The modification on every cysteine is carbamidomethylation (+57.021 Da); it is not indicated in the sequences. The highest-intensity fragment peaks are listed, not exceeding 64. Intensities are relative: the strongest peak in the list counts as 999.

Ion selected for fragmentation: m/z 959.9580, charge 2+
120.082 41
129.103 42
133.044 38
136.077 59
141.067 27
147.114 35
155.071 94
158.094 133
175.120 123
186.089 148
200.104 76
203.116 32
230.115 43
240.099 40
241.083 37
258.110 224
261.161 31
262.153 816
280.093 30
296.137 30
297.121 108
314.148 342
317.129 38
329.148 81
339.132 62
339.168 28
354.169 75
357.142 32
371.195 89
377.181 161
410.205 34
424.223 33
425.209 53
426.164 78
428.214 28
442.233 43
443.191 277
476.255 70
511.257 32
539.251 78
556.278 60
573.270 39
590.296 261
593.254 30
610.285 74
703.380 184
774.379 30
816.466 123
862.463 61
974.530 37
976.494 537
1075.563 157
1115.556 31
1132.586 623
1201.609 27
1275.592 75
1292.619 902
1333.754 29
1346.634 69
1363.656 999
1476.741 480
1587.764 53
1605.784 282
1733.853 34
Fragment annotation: 175.12: y1, 262.15: y2, 377.18: y3, 476.26: y4, 590.30: y5, 703.38: y6, 816.47: y7, 976.49: y8, 1075.56: y9, 1132.59: y10, 1292.62: y11, 1363.66: y12, 1476.74: y13, 1605.78: y14, 1733.85: y15, 186.09: b2, 314.15: b3, 443.19: b4, 556.28: b5, 573.27: y5-NH3, 1115.56: y10-NH3, 1275.59: y11-NH3, 1346.63: y12-NH3, 1587.76: y14-H2O, 296.14: b3-H2O, 297.12: b3-NH3, 426.16: b4-NH3, 539.25: b5-NH3, 610.29: b6-NH3, 158.09: a2, 200.10: int AQ, 230.12: int QE-CO, 240.10: int QE-H2O, 258.11: int QE, 317.13: int CGV, 329.15: int AQE, 371.20: int QEL, 442.23: int AQEL, 133.04: imm(C(cam))
Top candidate: NAQELACGVCLLNVDSR
Match probability: 0.99
Lower-ranked matches: none
Mods: only the fixed ones; Formula: C77H131N25O28S2; Theoretical neutral mass: 1917.9037 Da; Intensity explained: 89%; Backbone bonds with an ion: 15 of 16; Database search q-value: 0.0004; From protein: Synergin gamma (SYNRG, Q9UMZ2); Location: 1241-1257; Stretches of unproven order: N1-A2

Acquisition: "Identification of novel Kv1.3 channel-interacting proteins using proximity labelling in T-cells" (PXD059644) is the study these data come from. Source organism: Homo sapiens. Conditions of this sample: strain: Jurkat clone E6-1; material: cells; medium: RPMI-1640 with 10% FBS. The peptides come from proteins digested with trypsin. Instrument of acquisition: Q Exactive. Note that fragments of known charge are reported as if singly charged.